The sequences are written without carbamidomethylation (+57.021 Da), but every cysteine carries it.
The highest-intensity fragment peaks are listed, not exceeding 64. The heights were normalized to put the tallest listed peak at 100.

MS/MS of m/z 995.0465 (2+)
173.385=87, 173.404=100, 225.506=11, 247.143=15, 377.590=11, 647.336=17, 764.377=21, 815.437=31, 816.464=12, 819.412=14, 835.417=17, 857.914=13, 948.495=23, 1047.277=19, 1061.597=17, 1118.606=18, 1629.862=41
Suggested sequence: FVIPAELTGLLATMGQATR, probability 0.90
Mods: none; Formula: C89H149N23O26S; Calculated mass: 1988.0765 Da; Bond coverage: 7 of 18; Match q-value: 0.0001; From protein: Modulator of FtsH protease HflC (hflC, A0A0D8FW60); Species: Ferrimicrobium acidiphilum
Matched peaks: 247.143 (b_2); 764.377 (y_7); 815.437 (y_16++); 835.417 (y_8); 948.495 (y_9); 1061.597 (y_10); 1118.606 (y_11); 1629.862 (y_16)

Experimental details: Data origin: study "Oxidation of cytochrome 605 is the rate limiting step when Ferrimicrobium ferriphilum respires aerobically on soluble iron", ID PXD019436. The sample was taken from Ferrimicrobium acidiphilum DSM 19497. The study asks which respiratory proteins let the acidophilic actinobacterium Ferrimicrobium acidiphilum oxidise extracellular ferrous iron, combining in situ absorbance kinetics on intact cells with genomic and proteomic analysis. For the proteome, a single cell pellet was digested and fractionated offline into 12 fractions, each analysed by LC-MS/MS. Experimental condition: run type: fraction series; strain: DSM 19497; material: cells; fraction: basic reverse phase fraction 09. The digesting enzyme was trypsin. Tandem mass spectra were obtained on Orbitrap Fusion by means of HCD fragmentation.